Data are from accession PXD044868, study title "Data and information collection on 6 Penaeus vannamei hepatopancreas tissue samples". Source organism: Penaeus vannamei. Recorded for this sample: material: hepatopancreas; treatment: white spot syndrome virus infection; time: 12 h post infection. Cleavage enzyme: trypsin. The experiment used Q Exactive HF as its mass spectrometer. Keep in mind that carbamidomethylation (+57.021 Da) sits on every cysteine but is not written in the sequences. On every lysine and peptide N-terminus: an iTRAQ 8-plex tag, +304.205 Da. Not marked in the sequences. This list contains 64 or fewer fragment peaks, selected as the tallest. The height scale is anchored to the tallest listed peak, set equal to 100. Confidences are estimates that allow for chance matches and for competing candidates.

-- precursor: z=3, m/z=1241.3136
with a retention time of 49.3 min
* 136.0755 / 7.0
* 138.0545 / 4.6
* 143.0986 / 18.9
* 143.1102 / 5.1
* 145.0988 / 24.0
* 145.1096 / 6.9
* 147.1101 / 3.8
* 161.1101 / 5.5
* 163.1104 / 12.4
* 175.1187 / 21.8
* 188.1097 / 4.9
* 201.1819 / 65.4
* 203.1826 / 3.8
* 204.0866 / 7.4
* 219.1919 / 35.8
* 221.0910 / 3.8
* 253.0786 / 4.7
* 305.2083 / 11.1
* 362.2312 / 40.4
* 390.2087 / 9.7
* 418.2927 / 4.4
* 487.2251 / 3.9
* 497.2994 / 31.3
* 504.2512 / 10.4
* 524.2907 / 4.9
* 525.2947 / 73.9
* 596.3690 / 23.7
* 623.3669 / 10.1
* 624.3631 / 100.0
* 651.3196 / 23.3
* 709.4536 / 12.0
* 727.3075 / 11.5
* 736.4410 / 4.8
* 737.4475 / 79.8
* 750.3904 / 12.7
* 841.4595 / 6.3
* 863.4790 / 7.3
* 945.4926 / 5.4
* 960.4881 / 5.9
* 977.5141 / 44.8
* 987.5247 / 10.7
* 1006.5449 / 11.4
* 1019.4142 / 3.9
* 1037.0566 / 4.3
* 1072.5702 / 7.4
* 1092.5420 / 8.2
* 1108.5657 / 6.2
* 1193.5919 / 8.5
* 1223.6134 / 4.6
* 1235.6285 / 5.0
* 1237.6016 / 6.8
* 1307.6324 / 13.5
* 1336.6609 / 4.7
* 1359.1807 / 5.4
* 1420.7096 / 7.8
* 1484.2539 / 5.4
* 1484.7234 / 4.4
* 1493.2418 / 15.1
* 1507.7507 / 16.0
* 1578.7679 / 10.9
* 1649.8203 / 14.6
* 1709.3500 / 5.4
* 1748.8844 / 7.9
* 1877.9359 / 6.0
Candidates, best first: {"GYVIPGDENKYEVAASLNTDNLVFNSQR": "99%"}
Modifications: only the fixed ones; Molecular formula: C150[13C]14H257N43[15N]2O53; Calculated mass: 3720.9209 Da; Error: -0.5 ppm; Explained intensity: 70%; Bond coverage: 22 of 27; Protein's organism: Penaeus vannamei; Order not shown by the fragments: P5-D7, E8-K10, S26-Q27
Fragment annotation:
175.1187	y1
390.2087	y3
504.2512	y4
651.3196	y5
750.3904	y6
863.4790	y7
977.5141	y8
1092.5420	y9
1193.5919	y10
1307.6324	y11
1420.7096	y12
1507.7507	y13
1578.7679	y14
1649.8203	y15
1748.8844	y16
1877.9359	y17
1493.2418	y24++
362.2312	b1
525.2947	b2
624.3631	b3
737.4475	b4
1006.5449	b7
841.4595	b10++
987.5247	b12++
1037.0566	b13++
1072.5702	b14++
487.2251	y4-NH3
960.4881	y8-NH3
1484.2539	y24-H2O++
1484.7234	y24-NH3++
497.2994	a2
596.3690	a3
709.4536	a4
1235.6285	prec-NH3+++
945.4926	int(PGDENK)
136.0755	Imm-Y